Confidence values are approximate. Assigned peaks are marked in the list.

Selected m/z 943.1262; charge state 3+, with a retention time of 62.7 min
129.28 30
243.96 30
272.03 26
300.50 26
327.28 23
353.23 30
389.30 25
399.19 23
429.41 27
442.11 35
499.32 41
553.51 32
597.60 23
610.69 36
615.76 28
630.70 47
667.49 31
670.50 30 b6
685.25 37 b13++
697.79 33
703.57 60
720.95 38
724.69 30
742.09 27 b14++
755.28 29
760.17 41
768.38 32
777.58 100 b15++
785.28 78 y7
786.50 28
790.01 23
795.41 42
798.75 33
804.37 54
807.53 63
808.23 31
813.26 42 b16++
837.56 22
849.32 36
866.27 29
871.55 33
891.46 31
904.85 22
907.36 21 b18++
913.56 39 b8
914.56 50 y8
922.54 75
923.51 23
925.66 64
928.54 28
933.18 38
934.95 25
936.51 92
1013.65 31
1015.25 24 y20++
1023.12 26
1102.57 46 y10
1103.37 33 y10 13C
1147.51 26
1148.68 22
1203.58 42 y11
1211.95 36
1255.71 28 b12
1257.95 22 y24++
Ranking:
1. KIAEDIENVGGEINAATSTESTSYTAR | high, 99%
PTMs: none; Chemical formula: C117H191N33O48; Theoretical neutral mass: 2826.3519 Da; Explained intensity: 27%; Bond coverage: 13 of 26

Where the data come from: The analysed material came from Methylorubrum extorquens PA1. Recorded for this sample: strain: PA1; material: bacterial cells. Protease: trypsin. Acquisition: HCD on Orbitrap Fusion. MS2 resolution: low (0.5 m/z tolerance).